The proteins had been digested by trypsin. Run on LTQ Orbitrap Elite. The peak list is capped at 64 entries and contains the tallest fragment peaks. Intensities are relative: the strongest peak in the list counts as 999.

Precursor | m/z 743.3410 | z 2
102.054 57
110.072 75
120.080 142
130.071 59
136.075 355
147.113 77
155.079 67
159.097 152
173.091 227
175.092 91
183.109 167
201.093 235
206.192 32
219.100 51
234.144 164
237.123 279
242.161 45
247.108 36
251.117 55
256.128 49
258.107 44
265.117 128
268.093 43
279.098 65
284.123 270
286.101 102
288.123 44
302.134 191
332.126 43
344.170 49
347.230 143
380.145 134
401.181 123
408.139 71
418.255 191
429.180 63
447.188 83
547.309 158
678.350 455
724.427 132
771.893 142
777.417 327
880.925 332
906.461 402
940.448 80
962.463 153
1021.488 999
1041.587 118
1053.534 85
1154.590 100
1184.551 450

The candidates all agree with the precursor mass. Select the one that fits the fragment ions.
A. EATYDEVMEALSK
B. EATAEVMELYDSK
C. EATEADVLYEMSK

A, i.e. EATYDEVMEALSK.

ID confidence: 99%
Fragment ions: a1 at 102.054, immonium Y at 136.075, y1 at 147.113, a2 at 173.091, y2 at 234.144, int. TY-CO at 237.123, int. TY-H2O at 247.108, int. TY at 265.117, int. YD at 279.098, b3-H2O at 284.123, b3 at 302.134, int. MEA at 332.126, y3 at 347.230, int. TYD at 380.145, int. YDE at 408.139, b4-H2O at 447.188, y5 at 547.309, y6 at 678.350, y7 at 777.417, y8 at 906.461, y9 at 1021.488, y10 at 1184.551